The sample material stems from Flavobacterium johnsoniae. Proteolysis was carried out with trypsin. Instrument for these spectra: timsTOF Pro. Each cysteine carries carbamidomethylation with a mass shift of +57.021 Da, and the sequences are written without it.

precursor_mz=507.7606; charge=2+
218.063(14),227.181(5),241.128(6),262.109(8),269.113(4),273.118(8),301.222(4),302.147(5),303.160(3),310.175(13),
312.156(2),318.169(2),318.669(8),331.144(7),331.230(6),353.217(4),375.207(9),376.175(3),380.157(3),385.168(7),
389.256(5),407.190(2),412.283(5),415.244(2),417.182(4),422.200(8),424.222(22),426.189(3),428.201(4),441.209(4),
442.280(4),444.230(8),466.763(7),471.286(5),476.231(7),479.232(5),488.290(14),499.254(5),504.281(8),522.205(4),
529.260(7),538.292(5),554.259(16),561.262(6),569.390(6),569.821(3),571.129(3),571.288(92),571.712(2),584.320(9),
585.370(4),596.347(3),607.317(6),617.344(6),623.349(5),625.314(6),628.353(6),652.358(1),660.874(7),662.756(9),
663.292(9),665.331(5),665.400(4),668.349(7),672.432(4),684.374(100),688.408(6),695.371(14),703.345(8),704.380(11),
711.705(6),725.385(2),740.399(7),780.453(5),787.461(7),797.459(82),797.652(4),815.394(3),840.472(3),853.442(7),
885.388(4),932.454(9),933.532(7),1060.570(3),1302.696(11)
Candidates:
1) GCLIFNYK (confidence 99%)
Mods: only the fixed ones
Chemical formula: C47H71N11O12S
Precursor mass error: +6.1 ppm
Bonds covered: 5 of 7
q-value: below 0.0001
Ion assignments: 218.063 [b2+] | 310.175 [y2+] | 331.144 [b3+] | 375.207 [int(IFN)] | 407.190 [y3-NH3+] | 424.222 [y3+] | 444.230 [b4+] | 488.290 [int(LIFN)] | 499.254 [precursor-NH3++] | 554.259 [y4-NH3+] | 571.288 [y4+] | 684.374 [y5+] | 797.459 [y6+]